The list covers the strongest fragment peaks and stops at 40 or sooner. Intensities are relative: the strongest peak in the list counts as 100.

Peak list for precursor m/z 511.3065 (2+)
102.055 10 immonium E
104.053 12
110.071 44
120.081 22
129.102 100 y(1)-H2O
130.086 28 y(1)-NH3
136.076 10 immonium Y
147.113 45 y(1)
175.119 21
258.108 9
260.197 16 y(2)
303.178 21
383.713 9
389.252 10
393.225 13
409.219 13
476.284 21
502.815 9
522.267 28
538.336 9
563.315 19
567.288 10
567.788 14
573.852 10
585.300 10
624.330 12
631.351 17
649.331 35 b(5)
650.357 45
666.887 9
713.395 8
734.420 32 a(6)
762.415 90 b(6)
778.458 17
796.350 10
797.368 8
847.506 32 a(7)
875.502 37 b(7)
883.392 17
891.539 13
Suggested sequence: RLEYSLIK
ID confidence: probable
Modified residues: none
Intensity explained: 49%
Cleavages seen: 3 of 7
Source protein: Methionine synthase (Amuc_1961, B2UNQ8)
Protein positions: 697-704
Order not fixed by the main ion series: R1-S5

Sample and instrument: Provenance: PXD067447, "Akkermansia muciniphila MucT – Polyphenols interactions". The analysed material came from Akkermansia muciniphila ATCC BAA-835. Experimental condition: strain: MucT (ATCC BAA-835); material: cells; medium: basal medium; treatment: vehicle control; time: 12 h. The sample was digested using trypsin. The instrument in this experiment was Orbitrap Exploris 480; ions were fragmented by HCD.